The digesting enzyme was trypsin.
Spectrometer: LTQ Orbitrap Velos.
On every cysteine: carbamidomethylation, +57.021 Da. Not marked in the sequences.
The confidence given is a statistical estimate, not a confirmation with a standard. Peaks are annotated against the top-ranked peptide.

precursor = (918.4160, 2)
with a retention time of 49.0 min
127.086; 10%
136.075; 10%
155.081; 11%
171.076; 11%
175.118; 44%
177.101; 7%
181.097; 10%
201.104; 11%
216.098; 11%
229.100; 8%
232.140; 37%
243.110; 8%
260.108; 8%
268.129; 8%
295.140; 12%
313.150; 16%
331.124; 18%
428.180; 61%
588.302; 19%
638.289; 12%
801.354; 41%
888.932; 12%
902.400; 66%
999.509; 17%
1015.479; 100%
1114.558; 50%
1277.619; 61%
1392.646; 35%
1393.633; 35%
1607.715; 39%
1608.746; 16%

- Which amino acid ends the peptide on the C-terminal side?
  R, that is, arginine.

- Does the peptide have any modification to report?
  None to report.

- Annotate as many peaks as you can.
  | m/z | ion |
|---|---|
| 1015.48 | y8 |
| 902.40 | y7 |
| 428.18 | int. PSQD |
| 1277.62 | y10 |
| 1114.56 | y9 |
| 175.12 | y1 |
| 801.35 | y6 |
| 1607.72 | y13 |
| 232.14 | y2 |
| 1392.65 | y11 |
| 331.12 | int. SQD |
| 313.15 | int. PSQ |
| 638.29 | y5 |
| 295.14 | int. PSQ-H2O |
| 201.10 | a2 |
| 216.10 | int. SQ |
| 136.08 | Imm-Y |
| 229.10 | b2 |

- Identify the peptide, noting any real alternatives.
  1. MPSQDYVLTYNYEGR	0.99

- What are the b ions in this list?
  b2.

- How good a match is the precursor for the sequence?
  The error is -1.2 ppm relative to the theoretical m/z of 918.4171.

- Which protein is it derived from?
  Desmocollin-3 (DSC3, Q14574), residues 843 to 857.